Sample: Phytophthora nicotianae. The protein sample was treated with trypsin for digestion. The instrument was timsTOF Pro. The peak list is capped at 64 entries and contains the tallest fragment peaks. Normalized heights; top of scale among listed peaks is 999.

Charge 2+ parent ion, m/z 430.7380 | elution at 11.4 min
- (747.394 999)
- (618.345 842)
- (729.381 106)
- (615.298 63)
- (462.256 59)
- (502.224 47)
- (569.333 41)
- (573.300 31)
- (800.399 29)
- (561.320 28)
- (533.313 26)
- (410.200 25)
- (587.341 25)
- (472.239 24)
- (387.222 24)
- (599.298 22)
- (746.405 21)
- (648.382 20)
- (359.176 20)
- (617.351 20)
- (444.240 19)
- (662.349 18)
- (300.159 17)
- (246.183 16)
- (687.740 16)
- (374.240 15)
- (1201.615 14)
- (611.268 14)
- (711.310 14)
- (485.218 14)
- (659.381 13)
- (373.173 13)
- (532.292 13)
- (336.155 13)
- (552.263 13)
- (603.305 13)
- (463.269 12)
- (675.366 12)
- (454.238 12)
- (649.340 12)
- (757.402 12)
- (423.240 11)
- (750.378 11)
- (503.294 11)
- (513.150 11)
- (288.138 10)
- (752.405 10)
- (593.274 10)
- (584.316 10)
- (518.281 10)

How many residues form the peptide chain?
8 residues.

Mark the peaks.
246.183 [y2 +VK], 462.256 [y4 +TD], 561.320 [y5 +V], 618.345 [y6 +G], 747.394 [y7 +E], 300.159 [b3 +IEG], 615.298 [b6 +VTD], 444.240 [y4-H2O], 729.381 [y7-H2O], 373.173 [internal GVTD]

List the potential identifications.
#1 IEGVTDVK, 99%

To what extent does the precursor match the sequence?
Error -4.2 ppm vs. calculated m/z 430.7398.

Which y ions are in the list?
y2, y4, y5, y6 and y7.